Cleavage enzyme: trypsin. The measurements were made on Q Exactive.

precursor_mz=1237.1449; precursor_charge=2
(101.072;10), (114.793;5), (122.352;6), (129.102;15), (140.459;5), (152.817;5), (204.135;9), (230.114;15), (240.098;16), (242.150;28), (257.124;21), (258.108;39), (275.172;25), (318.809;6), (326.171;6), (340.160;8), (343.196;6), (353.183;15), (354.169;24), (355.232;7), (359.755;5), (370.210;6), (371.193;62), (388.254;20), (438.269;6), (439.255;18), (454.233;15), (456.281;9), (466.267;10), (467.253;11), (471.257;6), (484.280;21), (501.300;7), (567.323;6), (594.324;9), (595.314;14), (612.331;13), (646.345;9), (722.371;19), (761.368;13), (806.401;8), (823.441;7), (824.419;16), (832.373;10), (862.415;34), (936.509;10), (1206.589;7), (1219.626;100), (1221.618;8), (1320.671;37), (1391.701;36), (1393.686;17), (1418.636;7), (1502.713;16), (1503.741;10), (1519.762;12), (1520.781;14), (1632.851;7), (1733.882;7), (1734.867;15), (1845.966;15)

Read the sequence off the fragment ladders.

The uncharged mass of the precursor at m/z 1237.1449 (2+) is 2472.275 Da.

y ions read from the C-terminal end; the starting point is water plus a proton (19.018):
y2 204.135: +185.117 = perhaps G + K (order unknown)
y3 275.172: +71.037 = A
y4 388.254: +113.082 = L/I
y6 646.345: +258.091 = perhaps E + E
y7 761.368: +115.023 = D
y8 862.415: +101.047 = T
y 1219.626: +357.211 = a gap of unknown composition
y 1320.671: +101.045 = T
y 1391.701: +71.030 = A
y 1519.762: +128.061 = Q
y 1632.851: +113.089 = L/I
y 1733.882: +101.031 = T
Subtract the last y ion from the whole peptide (MH+): 739.40 = a gap of unknown composition

b ions: N-terminus first, starting mass one proton (1.007):
b2 258.108: +257.101 = perhaps A + W, or E + Q (order unknown)
b3 371.193: +113.085 = L/I
b4 484.280: +113.087 = L/I
b5 612.331: +128.051 = Q

Between the cleavages of b 612.331 and y 1733.882, by the precursor mass: 128.08 = Q

These singly charged ions give only part of the sequence: {257.101}LLQQTLQAT{357.211}TD{258.091}LA{185.117}. Mass does not tell L from I, so L stands for either.

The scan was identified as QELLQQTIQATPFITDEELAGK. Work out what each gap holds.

QE weighs 257.101, for the gap of 257.101.
PFI weighs 357.205, for the gap of 357.211.
EE weighs 258.085, for the gap of 258.091.
GK weighs 185.116, for the gap of 185.117.
Calculated mass 2472.275 Da; observed 2472.275 Da.

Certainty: 0.99
Fragment matches: 101.072: a1, 129.102: y1-H2O, 204.135: y2, 230.114: a2, 240.098: b2-H2O, 242.150: LQ internal, 257.124: QQ internal, 258.108: b2, 275.172: y3, 343.196: a3, 353.183: b3-H2O, 354.169: b3-NH3, 355.232: LLQ internal, 370.210: LQQ internal, 371.193: b3, 388.254: y4, 456.281: a4, 466.267: b4-H2O, 467.253: b4-NH3, 471.257: LQQT internal, 484.280: b4, 594.324: b5-H2O, 595.314: b5-NH3, 612.331: b5, 646.345: y6, 722.371: b6-H2O, 761.368: y7, 823.441: b7-H2O, 824.419: b7-NH3, 862.415: y8, 936.509: b8-H2O, 1219.626: y11, 1320.671: y12, 1391.701: y13, 1502.713: y14-NH3, 1519.762: y14, 1632.851: y15, 1733.882: y16